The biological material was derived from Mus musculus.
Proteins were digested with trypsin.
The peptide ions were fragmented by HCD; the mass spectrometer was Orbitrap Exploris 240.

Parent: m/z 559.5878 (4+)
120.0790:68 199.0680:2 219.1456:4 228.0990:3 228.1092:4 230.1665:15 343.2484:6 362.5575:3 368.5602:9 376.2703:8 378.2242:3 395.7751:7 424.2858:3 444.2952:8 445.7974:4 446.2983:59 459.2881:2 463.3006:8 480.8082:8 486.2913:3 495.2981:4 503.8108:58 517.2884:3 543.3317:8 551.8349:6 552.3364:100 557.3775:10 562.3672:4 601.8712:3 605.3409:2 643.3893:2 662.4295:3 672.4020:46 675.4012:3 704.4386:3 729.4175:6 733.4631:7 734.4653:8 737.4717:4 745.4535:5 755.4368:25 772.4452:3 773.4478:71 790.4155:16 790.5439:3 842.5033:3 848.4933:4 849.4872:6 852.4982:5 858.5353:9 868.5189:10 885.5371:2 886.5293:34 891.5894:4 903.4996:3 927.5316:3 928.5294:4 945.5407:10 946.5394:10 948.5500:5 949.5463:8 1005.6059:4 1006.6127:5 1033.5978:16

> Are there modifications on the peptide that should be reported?
Yes, record a TMT 6/10/11-plex tag on the N-terminus, deamidation on N10, a TMT 6/10/11-plex tag on K13 and a TMT 6/10/11-plex tag on K14.

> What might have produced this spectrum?
1. [TMT6plex]-LTLDTIFVPN[Deamidated]TGK[TMT6plex]K[TMT6plex] (almost certain)

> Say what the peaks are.
376.2703 (y1) | 790.5439 (y3) | 395.7751 (y3²⁺) | 891.5894 (y4) | 446.2983 (y4²⁺) | 1006.6127 (y5) | 503.8108 (y5²⁺) | 552.3364 (y6²⁺) | 368.5602 (y6³⁺) | 601.8712 (y7²⁺) | 675.4012 (y8²⁺) | 343.2484 (b1) | 444.2952 (b2) | 557.3775 (b3) | 672.4020 (b4) | 773.4478 (b5) | 886.5293 (b6) | 1033.5978 (b7) | 495.2981 (y5-NH3²⁺) | 543.3317 (y6-H2O²⁺) | 755.4368 (b5-H2O) | 868.5189 (b6-H2O) | 745.4535 (a5) | 858.5353 (a6) | 1005.6059 (a7) | 120.0790 (immonium F) | 230.1665 (whole tag)

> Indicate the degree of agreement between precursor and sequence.
The mass error is -12.2 ppm, as the calculated m/z is 559.5946.

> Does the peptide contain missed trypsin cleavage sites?
Uncut after K13; total 1.

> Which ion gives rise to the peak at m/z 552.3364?
Peak m/z 552.3364 -> y6²⁺: the last 6 residues (PNTGKK), charge 2+.